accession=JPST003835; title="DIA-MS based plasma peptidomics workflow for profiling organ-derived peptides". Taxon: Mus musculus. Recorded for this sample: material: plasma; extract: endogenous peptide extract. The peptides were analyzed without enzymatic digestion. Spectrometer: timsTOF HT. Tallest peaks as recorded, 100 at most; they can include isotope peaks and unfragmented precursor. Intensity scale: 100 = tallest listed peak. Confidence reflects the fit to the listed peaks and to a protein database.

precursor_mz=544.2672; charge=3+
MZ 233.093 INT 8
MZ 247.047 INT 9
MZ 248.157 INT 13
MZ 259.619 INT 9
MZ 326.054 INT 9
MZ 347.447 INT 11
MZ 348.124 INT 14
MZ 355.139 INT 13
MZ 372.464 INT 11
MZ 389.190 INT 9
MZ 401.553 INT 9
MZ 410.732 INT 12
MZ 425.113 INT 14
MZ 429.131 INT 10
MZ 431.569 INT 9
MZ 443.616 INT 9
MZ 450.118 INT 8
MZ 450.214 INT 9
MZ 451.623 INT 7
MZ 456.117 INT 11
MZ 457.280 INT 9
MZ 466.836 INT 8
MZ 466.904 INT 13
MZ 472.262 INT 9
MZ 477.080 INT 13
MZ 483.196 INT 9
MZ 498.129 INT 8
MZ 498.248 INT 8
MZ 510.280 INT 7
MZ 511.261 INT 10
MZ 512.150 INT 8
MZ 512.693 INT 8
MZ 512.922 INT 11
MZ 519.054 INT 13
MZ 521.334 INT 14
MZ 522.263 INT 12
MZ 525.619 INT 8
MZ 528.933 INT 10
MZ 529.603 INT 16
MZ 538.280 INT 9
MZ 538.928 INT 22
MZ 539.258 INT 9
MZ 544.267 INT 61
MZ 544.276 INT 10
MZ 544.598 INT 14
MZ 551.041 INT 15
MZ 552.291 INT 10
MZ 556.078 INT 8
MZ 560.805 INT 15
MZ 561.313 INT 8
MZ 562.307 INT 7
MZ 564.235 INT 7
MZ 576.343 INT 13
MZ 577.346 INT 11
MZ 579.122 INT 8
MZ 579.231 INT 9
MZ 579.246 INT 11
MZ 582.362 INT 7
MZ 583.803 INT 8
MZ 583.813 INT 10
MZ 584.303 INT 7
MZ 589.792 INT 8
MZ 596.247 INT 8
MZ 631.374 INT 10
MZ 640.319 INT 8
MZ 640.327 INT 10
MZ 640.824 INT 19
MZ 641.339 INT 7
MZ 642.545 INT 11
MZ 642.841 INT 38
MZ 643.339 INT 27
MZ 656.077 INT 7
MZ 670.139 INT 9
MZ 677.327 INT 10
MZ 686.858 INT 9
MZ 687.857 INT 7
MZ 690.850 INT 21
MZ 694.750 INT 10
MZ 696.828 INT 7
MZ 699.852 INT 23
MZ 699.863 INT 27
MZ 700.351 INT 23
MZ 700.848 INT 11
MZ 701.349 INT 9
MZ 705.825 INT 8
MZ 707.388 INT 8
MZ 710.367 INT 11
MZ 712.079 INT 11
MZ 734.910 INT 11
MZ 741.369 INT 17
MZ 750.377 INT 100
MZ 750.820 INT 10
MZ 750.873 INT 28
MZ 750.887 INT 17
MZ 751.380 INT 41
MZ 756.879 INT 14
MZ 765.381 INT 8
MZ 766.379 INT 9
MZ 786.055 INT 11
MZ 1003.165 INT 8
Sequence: MTDYGKDLMEKAKT [99%]
Modified residues: none
Calculated monoisotopic mass: 1629.7742 Da
Error: +3.4 ppm
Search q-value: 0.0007
Source protein: Apolipoprotein A-II (Apoa2, P09813)
Position in protein: 41-54
Observed mass: 1629.780 Da
Fragment ions:
  750.377 y(13)++
  544.267 prec+++
  751.380 y(13)++ 13C2
  750.873 y(13)++ 13C
  700.351 y(12)++ 13C
  699.852 y(12)++
  690.850 y(12)-H2O++
  741.369 y(13)-H2O++
  560.805 y(10)++
  544.598 prec+++ 13C
  348.124 b(3)
  576.343 y(5)
  248.157 y(2)
  466.904 y(12)+++
  410.732 y(7)++
  700.848 y(12)++ 13C2
  552.291 y(10)-NH3++
  457.280 EKAK internal
  701.349 y(12)++ 13C3
  707.388 y(6)
  233.093 b(2)